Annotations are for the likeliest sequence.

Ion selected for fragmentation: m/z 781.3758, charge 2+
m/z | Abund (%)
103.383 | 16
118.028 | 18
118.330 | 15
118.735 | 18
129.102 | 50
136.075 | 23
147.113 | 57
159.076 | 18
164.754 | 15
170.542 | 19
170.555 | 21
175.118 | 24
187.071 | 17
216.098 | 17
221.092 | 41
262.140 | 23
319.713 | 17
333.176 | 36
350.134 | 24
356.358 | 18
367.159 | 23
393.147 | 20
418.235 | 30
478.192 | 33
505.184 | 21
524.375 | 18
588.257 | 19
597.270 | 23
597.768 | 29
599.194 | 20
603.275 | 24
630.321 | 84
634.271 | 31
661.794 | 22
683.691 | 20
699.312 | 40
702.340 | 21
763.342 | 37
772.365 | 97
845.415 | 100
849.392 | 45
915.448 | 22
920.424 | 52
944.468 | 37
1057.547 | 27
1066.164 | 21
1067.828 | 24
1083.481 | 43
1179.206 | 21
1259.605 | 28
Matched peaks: 175.118 = y1 +R, 418.235 = y3 +KD, 630.321 = y5 +PD, 845.415 = y7 +SQ, 944.468 = y8 +V, 1057.547 = y9 +L, 1259.605 = y11 +SD, 702.340 = y13++ +GS, 159.076 = b2 +TG, 216.098 = b3 +G, 505.184 = b6 +SSD, 772.365 = precursor-H2O++
Leading candidate: TGGSSDLVSQPDKDR [almost certain]
Theoretical neutral mass: 1560.7380 Da
Precursor error: -0.6 ppm
Share of listed intensity explained: 33%
Backbone bonds with an ion: 9 of 14
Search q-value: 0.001
From protein: Small acidic protein-like domain-containing protein (AXG93_2841s1210, A0A176WR45)
Species: Marchantia polymorpha
Neutral mass: 1560.737 Da

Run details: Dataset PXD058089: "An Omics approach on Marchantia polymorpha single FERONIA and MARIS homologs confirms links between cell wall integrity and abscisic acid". The sample analysed here came from Marchantia polymorpha. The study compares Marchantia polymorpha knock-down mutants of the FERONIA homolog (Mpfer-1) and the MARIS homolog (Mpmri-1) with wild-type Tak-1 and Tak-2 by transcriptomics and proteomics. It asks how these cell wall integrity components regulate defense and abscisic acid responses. Conditions of this sample: run type: fraction series; material: thallus with rhizoids; pooled conditions: Tak-1, Tak-2, Mpfer-1, Mpmri-1; extract: strong cation exchange fractionation; fraction: SCX fraction 5. Enzymatic digestion was performed using trypsin. Setup: Q Exactive Plus, HCD.